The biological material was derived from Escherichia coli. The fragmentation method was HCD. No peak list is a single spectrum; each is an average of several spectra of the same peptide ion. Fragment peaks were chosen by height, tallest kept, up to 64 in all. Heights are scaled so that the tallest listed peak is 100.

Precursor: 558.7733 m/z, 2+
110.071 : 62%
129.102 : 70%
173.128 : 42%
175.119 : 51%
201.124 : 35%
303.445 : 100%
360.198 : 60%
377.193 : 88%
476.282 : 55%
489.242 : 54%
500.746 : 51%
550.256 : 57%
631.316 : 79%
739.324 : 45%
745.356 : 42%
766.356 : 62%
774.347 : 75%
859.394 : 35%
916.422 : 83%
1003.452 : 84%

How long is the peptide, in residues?
Peptide length = 11 residues.

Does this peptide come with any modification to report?
No modification to report.

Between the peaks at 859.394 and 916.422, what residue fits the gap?
Between the peaks lies a gap of 57.028, matching glycine (G), for which the residue mass is 57.021.

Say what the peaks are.
175.119 -> y1 +R, 360.198 -> y3 +GQ, 489.242 -> y4 +E, 631.316 -> y6 +AA, 745.356 -> y7 +N, 859.394 -> y8 +N, 916.422 -> y9 +G, 1003.452 -> y10 +S, 201.124 -> b2 +LS, 739.324 -> b8-H2O, 173.128 -> a2, 550.256 -> p-NH3(2+)

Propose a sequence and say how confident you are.
LSGNNAAEGQR
How sure: secure

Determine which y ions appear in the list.
y1, y3, y4, y6, y7, y8, y9 and y10.

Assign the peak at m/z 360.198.
The peak at m/z 360.198 is the ion y3, which here means the last 3 residues (GQR), charge 1+.

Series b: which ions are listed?
b2.